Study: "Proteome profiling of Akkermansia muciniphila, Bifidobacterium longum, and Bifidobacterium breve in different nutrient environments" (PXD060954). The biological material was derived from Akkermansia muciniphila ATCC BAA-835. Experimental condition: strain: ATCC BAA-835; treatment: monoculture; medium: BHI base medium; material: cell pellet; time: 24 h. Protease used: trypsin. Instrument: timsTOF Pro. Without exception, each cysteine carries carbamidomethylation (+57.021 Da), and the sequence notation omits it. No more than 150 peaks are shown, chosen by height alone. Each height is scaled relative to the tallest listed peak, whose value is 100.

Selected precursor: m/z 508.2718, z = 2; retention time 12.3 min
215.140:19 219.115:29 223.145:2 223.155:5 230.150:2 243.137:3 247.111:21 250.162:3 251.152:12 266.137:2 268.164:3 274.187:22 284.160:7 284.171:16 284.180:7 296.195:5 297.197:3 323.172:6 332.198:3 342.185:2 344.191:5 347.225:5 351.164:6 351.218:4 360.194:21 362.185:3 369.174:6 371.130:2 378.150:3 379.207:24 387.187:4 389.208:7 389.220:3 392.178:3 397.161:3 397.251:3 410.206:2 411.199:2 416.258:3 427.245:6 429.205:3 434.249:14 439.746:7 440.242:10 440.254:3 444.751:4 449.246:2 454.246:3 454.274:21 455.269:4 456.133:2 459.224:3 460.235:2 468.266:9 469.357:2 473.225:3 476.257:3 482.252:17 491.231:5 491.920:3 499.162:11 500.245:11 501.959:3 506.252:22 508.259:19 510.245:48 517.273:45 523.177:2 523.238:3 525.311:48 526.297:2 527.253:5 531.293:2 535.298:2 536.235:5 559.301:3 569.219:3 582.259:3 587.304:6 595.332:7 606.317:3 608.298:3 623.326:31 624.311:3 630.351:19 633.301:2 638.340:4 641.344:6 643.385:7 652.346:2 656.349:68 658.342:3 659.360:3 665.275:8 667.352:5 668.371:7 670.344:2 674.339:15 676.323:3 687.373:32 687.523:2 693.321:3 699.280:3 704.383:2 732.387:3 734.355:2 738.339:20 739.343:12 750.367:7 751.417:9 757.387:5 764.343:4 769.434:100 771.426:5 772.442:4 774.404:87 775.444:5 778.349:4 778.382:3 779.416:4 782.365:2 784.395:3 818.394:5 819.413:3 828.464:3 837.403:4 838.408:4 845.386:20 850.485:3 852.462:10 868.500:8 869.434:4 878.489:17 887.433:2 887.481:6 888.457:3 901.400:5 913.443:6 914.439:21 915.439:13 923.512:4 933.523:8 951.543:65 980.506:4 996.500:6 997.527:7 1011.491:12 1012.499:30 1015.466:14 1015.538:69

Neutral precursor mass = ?
1014.529 Da, which is the difference m/z − 1.00728 multiplied by 2.

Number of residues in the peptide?
The peptide has 9 residues.

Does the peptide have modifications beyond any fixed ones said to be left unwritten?
Yes. To be listed: oxidation on M1.

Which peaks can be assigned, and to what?
y2 +HK	284.171
y3 +L	397.251
y4 +G	454.274
y5 +A	525.311
y6 +M	656.349
y7 +L	769.434
y8 +V	868.500
b2 +M(ox)V	247.111
b3 +L	360.194
b4 +M	491.231
b8	869.434
b3-CH4SO	296.195
b3-H2O	342.185
b4-H2O	473.225
b7-CH4SO	668.371
a2	219.115
a3	332.198
prec	1015.538
internal AGLH	379.207

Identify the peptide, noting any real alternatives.
1) M(ox)VLMAGLHK, 0.99

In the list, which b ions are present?
b2, b3, b4 and b8.

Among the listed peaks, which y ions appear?
y2, y3, y4, y5, y6, y7 and y8.

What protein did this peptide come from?
Class II aldolase/adducin family protein (Amuc_1829, B2UN36), residues 216 to 224.